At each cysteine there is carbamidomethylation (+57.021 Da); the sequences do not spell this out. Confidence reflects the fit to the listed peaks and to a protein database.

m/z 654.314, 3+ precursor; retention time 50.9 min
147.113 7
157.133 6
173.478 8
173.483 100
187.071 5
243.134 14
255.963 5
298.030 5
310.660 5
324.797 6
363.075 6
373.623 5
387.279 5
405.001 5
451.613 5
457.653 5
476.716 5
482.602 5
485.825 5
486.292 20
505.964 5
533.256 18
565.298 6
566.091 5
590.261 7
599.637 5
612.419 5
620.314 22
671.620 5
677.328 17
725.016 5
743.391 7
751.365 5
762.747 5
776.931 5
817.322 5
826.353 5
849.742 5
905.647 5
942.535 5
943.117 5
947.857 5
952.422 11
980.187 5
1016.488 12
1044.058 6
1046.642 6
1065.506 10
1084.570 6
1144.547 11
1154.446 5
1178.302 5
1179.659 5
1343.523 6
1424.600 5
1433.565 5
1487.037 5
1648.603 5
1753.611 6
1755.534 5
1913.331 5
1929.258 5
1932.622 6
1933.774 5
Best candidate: LASCSAVQGAGSEEQPEIK 0.90
PTMs: only the fixed ones
Molecular formula: C80H133N23O32S
Monoisotopic mass: 1959.9208 Da
Backbone bonds with an ion: 6 of 18
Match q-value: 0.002
Protein: Uncharacterized protein (CHLRE_17g699600v5, A8IQL7)
Measured neutral mass: 1959.920 Da
Order not shown by the fragments: L1-A6, V7-Q8, G9-A10, G11-E13, E14-Q15, P16-I18
Ions assigned:
147.113 → y1
157.133 → a2
486.292 → y4
590.261 → b6
743.391 → y6
1016.488 → y9
1144.547 → y11

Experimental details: Species sampled: Chlamydomonas reinhardtii. Experimental condition: material: soluble secretome of mating gametes; extract: SDS-PAGE gel slice, tryptic digest. Proteins were digested with trypsin. The instrument in this experiment was Orbitrap Fusion; ions were fragmented by HCD.